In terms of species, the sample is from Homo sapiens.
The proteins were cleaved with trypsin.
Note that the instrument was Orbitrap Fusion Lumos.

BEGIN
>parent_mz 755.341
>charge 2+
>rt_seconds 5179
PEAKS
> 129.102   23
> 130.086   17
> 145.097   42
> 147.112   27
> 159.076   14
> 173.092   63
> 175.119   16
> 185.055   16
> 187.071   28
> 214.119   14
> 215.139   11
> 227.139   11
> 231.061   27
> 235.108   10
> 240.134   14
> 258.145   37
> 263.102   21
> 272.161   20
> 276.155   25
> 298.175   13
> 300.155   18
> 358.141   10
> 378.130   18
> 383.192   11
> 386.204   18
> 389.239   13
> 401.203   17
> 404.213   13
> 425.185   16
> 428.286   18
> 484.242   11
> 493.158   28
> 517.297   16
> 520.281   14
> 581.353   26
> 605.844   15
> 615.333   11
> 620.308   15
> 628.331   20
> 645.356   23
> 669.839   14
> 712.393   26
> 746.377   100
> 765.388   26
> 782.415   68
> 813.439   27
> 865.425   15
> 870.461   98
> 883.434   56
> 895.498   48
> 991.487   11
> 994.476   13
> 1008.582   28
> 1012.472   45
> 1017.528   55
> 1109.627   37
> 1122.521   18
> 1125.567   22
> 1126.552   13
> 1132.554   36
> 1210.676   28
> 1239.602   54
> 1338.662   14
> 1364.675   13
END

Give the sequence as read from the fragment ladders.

With a charge of 2+, the precursor at m/z 755.341 amounts to 1508.667 Da as a neutral molecule.

y ladder, starting at 19.018 for water plus a proton, read from the C-terminus:
y1 175.119: +156.101 = R
y 581.353: +406.234 = an unread stretch
y 712.393: +131.040 = M
y 813.439: +101.046 = T
y 870.461: +57.022 = G
y 1017.528: +147.067 = F
y 1132.554: +115.026 = D
From the last y ion up to MH+: 377.12 = an unread stretch

b-ion ladder, read starting at the N-terminus, from a single proton (1.007):
b2 231.061: +230.054 = tentatively D + D
b3 378.130: +147.069 = F
b4 493.158: +115.028 = D

Combined: (230.054 Da)FDFGTM(406.234 Da)R. These steps give only the mass of each gap.

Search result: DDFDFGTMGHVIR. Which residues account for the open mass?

The gap of 230.054 is DD, calculated 230.054.
The gap of 406.234 is GHVI, calculated 406.233.
The peptide's calculated mass is 1508.672 Da.

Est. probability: 0.99
Peak assignments: 175.12 = y1, 231.06 = b2, 378.13 = b3, 493.16 = b4, 581.35 = y5, 712.39 = y6, 813.44 = y7, 870.46 = y8, 1017.53 = y9, 1132.55 = y10